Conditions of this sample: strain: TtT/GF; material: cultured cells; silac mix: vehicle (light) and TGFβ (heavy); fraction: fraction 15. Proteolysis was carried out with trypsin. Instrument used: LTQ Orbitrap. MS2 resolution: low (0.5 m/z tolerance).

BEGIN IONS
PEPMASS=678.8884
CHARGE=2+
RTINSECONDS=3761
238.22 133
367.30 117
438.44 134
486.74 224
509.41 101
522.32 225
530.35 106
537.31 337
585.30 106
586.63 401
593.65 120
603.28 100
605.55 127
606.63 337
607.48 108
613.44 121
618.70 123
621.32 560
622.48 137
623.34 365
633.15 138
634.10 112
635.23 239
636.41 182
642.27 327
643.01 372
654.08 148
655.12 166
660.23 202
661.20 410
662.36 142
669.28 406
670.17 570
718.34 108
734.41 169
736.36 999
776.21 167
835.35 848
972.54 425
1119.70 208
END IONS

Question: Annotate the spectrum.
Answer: y2 +GR(+6.02) 238.22, y5 +AAE 509.41, y6 +N 623.34, y7 +L 736.36, y8 +V 835.35, y9 +H 972.54, y10²⁺ +T 537.31, b5 522.32, b6 +V 621.32, b7 +L 734.41, b11 1119.70, y7-H2O 718.34, y12-H2O²⁺ 613.44, b6-H2O 603.28, b4-H2O or y3 367.30, y9²⁺ or b10-H2O²⁺ 486.74, precursor-H2O²⁺ 670.17

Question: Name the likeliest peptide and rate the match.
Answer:
#1 LGITHVLNAAEGR(+6.02) (confidence 99%)

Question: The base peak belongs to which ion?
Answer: m/z 736.36 = y7; the last 7 residues (LNAAEGR), charge 1+.

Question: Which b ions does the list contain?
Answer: b5, b6, b7 and b11.